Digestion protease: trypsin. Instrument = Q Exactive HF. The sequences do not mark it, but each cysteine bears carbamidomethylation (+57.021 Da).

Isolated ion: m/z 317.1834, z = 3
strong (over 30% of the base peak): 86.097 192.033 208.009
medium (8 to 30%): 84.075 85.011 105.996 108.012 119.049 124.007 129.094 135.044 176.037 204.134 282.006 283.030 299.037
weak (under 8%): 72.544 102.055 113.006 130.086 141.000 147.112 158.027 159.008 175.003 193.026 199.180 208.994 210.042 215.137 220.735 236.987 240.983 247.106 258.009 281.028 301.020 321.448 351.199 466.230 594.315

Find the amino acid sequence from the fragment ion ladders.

The precursor's neutral mass is 948.528 Da, given m/z 317.1834 and charge 3+.

y series, reading in from the C-terminus, initial value water plus a proton (19.018):
y1 147.112: +128.094 = K
y2 204.134: +57.022 = G
y3 351.199: +147.065 = F
y4 466.230: +115.031 = D
y5 594.315: +128.085 = K
Last y ion to whole peptide (MH+): 355.22 = an unresolved gap

That gives [355.22]KDFGK; these steps do not settle the rest.

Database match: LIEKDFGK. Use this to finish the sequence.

LIE weighs 355.211, for the gap of 355.22.
The whole peptide comes to 948.528 Da, against 948.528 measured.

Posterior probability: 99%
Matched peaks:
imm L/I: 86.097
imm E: 102.055
y1-NH3: 130.086
y1: 147.112
a2: 199.180
y2: 204.134
y3: 351.199
y4: 466.230
y5: 594.315